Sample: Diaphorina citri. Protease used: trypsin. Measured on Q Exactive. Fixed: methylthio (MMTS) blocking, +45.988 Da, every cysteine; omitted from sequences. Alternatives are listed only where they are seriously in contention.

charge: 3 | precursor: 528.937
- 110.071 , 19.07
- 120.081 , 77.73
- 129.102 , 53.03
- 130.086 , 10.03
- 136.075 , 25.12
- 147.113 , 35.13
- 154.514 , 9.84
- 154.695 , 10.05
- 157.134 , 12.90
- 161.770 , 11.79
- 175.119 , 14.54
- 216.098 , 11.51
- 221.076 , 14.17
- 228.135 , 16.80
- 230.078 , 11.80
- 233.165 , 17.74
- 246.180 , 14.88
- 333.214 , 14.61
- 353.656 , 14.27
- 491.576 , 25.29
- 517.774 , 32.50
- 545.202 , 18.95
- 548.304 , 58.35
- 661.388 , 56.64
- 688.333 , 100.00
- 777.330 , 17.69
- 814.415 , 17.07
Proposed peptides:
1) MKETSEAFLNTSVK (confidence 99%)
Mods: none
Elemental formula: C68H113N17O24S
Calculated mass: 1583.7865 Da
Share of listed intensity explained: 53%
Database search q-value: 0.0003
Protein's organism: Diaphorina citri
Neutral mass: 1583.789 Da
Residues the ladder does not order: M1-E6, N10-T11
Marked peaks: F immonium at 120.08, y5+ at 548.30, y6+ at 661.39, y1-H2O+ at 129.10, y1+ at 147.11, b7+ at 777.33, LN internal at 228.14, y2+ at 246.18, y3+ at 333.21, b6++ at 353.66, NT internal at 216.10, y1-NH3+ at 130.09